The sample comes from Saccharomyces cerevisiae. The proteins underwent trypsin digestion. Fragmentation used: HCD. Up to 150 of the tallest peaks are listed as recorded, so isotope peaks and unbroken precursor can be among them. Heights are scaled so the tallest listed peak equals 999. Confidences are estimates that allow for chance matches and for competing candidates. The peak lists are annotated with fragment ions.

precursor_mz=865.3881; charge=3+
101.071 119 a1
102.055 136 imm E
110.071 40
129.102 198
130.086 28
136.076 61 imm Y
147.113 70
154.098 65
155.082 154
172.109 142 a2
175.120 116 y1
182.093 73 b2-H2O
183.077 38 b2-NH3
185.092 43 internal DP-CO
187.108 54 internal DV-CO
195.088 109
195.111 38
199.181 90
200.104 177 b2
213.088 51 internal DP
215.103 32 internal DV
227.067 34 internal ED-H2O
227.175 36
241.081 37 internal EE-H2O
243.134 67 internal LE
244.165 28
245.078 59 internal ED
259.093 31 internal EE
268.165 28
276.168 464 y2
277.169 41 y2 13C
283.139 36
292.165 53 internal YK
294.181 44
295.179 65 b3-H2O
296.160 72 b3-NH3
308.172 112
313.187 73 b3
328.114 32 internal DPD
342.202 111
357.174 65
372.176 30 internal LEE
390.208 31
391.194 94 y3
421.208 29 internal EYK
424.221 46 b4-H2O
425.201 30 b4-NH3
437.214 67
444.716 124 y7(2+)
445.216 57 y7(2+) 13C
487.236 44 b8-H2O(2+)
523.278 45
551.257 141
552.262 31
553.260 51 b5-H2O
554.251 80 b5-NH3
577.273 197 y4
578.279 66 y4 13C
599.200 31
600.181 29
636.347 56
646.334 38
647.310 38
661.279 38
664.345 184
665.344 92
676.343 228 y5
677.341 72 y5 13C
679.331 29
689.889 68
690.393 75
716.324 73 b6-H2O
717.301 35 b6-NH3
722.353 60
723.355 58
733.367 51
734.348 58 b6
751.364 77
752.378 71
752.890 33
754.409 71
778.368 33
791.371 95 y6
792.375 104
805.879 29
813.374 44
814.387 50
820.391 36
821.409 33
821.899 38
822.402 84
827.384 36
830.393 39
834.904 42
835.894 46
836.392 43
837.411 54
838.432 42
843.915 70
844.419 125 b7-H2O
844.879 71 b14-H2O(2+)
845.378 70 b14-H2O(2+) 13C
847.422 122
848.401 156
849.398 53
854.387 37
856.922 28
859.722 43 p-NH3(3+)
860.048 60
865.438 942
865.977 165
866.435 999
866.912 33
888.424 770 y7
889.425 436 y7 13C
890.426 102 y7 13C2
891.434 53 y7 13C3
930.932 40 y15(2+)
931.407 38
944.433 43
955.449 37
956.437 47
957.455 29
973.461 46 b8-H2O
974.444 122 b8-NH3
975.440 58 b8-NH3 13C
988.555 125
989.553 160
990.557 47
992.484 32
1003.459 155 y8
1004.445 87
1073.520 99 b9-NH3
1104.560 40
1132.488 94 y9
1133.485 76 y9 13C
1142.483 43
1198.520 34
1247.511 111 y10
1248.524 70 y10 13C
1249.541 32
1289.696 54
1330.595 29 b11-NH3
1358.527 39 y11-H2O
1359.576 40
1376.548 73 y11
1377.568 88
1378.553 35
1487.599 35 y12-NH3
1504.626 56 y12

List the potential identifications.
QALEEYKEVQEDEDPDVWDTR
Estimated probability: 0.90

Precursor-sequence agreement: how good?
Computed m/z 865.3892, giving -1.2 ppm error.

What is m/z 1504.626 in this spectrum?
For m/z 1504.626, the assignment is y12: the last 12 residues (QEDEDPDVWDTR), charge 1+.